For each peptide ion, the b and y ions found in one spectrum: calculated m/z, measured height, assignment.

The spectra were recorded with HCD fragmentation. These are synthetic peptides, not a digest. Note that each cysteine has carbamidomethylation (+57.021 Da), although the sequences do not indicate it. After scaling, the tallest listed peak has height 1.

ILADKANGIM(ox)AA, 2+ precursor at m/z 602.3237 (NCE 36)
<pre>
227.175 [1.000] (b2)
308.127 [0.666] (y3)
783.436 [0.592] (b8)
977.472 [0.545] (y10)
161.092 [0.345] (y2)
896.520 [0.315] (b9)
726.414 [0.124] (b7)
1090.556 [0.110] (y11)
541.334 [0.106] (b5)
612.372 [0.098] (b6)
298.213 [0.097] (b3)
906.435 [0.094] (y9)
791.408 [0.085] (y8)
592.276 [0.064] (y6)
413.239 [0.049] (b4)
</pre>

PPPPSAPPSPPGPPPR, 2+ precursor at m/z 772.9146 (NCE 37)
<pre>
998.542 [1.000] (y10)
675.862 [0.828] (y14^2+)
1350.716 [0.669] (y14)
1253.664 [0.646] (y13)
499.775 [0.566] (y10^2+)
901.489 [0.375] (y9)
195.113 [0.251] (b2)
1156.611 [0.249] (y12)
724.388 [0.237] (y15^2+)
717.404 [0.190] (y7)
1069.579 [0.119] (y11)
627.336 [0.099] (y13^2+)
175.119 [0.098] (y1)
804.436 [0.060] (y8)
466.277 [0.053] (y4)
620.352 [0.032] (y6)
451.248 [0.028] (y9^2+)
1447.769 [0.028] (y15)
547.287 [0.020] (b6)
369.224 [0.020] (y3)
</pre>

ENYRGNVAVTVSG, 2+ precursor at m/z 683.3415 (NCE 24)
<pre>
1003.496 [1.000] (b9)
552.775 [0.832] (b10^2+)
645.826 [0.592] (b12^2+)
1104.543 [0.583] (b10)
904.427 [0.481] (b8)
452.717 [0.447] (b8^2+)
502.251 [0.391] (b9^2+)
833.390 [0.346] (b7)
163.071 [0.273] (y2)
363.187 [0.224] (y4)
602.309 [0.184] (b11^2+)
1203.612 [0.180] (b11)
262.140 [0.177] (y3)
417.199 [0.121] (b7^2+)
746.404 [0.104] (y8)
</pre>

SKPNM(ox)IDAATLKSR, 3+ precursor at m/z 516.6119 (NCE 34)
<pre>
666.851 [1.000] (y12^2+)
216.134 [0.565] (b2)
604.378 [0.547] (y5)
390.246 [0.508] (y3)
861.479 [0.417] (y8)
503.330 [0.409] (y4)
746.452 [0.310] (y7)
675.415 [0.301] (y6)
618.324 [0.296] (y11^2+)
262.151 [0.244] (y2)
373.730 [0.210] (y7^2+)
974.563 [0.196] (y9)
302.692 [0.189] (y5^2+)
175.119 [0.188] (y1)
561.303 [0.142] (y10^2+)
338.211 [0.113] (y6^2+)
523.253 [0.085] (b10^2+)
252.169 [0.082] (y4^2+)
487.785 [0.082] (y9^2+)
431.243 [0.079] (y8^2+)
802.376 [0.065] (b7)
1121.598 [0.065] (y10)
873.413 [0.065] (b8)
574.265 [0.050] (b5)
287.636 [0.042] (b5^2+)
401.692 [0.037] (b7^2+)
944.451 [0.035] (b9)
437.210 [0.022] (b8^2+)
195.627 [0.019] (y3^2+)
1235.641 [0.017] (y11)
687.349 [0.017] (b6)
687.358 [0.017] (b13^2+)
1045.498 [0.015] (b10)
157.097 [0.014] (b3^2+)
313.187 [0.013] (b3)
</pre>

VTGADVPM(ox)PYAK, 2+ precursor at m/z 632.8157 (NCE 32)
<pre>
722.354 [1.000] (y6)
478.266 [0.474] (y4)
1064.508 [0.360] (y10)
201.123 [0.299] (b2)
936.450 [0.200] (y8)
444.209 [0.186] (b5)
821.423 [0.156] (y7)
258.145 [0.073] (b3)
1007.487 [0.062] (y9)
361.681 [0.058] (y6^2+)
1165.556 [0.057] (y11)
218.150 [0.057] (y2)
625.301 [0.047] (y5)
329.182 [0.039] (b4)
147.113 [0.035] (y1)
543.277 [0.034] (b6)
381.213 [0.013] (y3)
411.215 [0.008] (y7^2+)
583.282 [0.005] (y11^2+)
</pre>

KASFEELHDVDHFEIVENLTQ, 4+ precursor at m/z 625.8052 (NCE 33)
<pre>
147.076 [1.000] (y1)
248.124 [0.375] (y2)
562.258 [0.369] (b14^3+)
842.884 [0.294] (b14^2+)
899.426 [0.218] (b15^2+)
599.953 [0.213] (b15^3+)
1013.481 [0.107] (b17^2+)
1070.503 [0.103] (b18^2+)
948.960 [0.101] (b16^2+)
704.828 [0.073] (b12^2+)
675.990 [0.070] (b17^3+)
778.362 [0.051] (b13^2+)
714.004 [0.041] (b18^3+)
200.139 [0.040] (b2)
632.976 [0.040] (b16^3+)
805.409 [0.034] (b7)
636.299 [0.032] (b11^2+)
692.325 [0.027] (b6)
529.251 [0.026] (b9^2+)
519.244 [0.026] (b13^3+)
785.381 [0.016] (b20^3+)
751.699 [0.016] (b19^3+)
1057.495 [0.016] (b9)
471.738 [0.015] (b8^2+)
470.221 [0.015] (b12^3+)
942.468 [0.015] (b8)
287.171 [0.009] (b3)
1127.045 [0.007] (b19^2+)
1271.590 [0.007] (b11)
1156.563 [0.007] (b10)
578.785 [0.006] (b10^2+)
434.240 [0.006] (b4)
361.208 [0.005] (y3)
</pre>

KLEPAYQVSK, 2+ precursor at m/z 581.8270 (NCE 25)
<pre>
792.425 [1.000] (y7)
921.468 [0.562] (y8)
1034.552 [0.464] (y9)
371.229 [0.440] (b3)
234.145 [0.196] (y2)
242.186 [0.175] (b2)
929.509 [0.136] (b8)
830.441 [0.092] (b7)
147.113 [0.079] (y1)
1016.541 [0.072] (b9)
333.213 [0.059] (y3)
461.272 [0.050] (y4)
624.335 [0.046] (y5)
396.716 [0.037] (y7^2+)
702.382 [0.037] (b6)
415.724 [0.036] (b7^2+)
539.319 [0.031] (b5)
695.372 [0.029] (y6)
508.774 [0.027] (b9^2+)
465.258 [0.021] (b8^2+)
517.779 [0.012] (y9^2+)
461.237 [0.008] (y8^2+)
468.282 [0.007] (b4)
</pre>

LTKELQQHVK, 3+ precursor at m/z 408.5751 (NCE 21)
<pre>
555.817 [1.000] (y9^2+)
505.293 [0.536] (y8^2+)
215.139 [0.094] (b2)
147.113 [0.071] (y1)
511.299 [0.059] (y4)
539.306 [0.051] (b9^2+)
441.246 [0.049] (y7^2+)
246.181 [0.046] (y2)
881.484 [0.044] (y7)
489.772 [0.034] (b8^2+)
639.357 [0.030] (y5)
376.724 [0.029] (y6^2+)
357.213 [0.024] (b6^2+)
</pre>

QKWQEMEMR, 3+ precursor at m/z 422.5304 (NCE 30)
<pre>
435.202 [1.000] (y3)
306.159 [0.799] (y2)
566.242 [0.628] (y4)
175.119 [0.409] (y1)
695.285 [0.393] (y5)
823.344 [0.178] (y6)
443.240 [0.122] (b3)
1009.423 [0.118] (y7)
222.124 [0.104] (b3^2+)
569.263 [0.026] (y8^2+)
257.161 [0.018] (b2)
571.299 [0.015] (b4)
</pre>

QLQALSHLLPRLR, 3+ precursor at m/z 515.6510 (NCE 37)
<pre>
588.372 [1.000] (y10^2+)
175.119 [0.857] (y1)
652.401 [0.855] (y11^2+)
496.312 [0.696] (y8^2+)
552.854 [0.402] (y9^2+)
452.796 [0.240] (y7^2+)
541.357 [0.232] (y4)
242.150 [0.184] (b2)
288.203 [0.146] (y2)
767.525 [0.136] (y6)
708.944 [0.125] (y12^2+)
654.441 [0.123] (y5)
384.266 [0.055] (y6^2+)
271.182 [0.050] (y4^2+)
327.724 [0.042] (y5^2+)
</pre>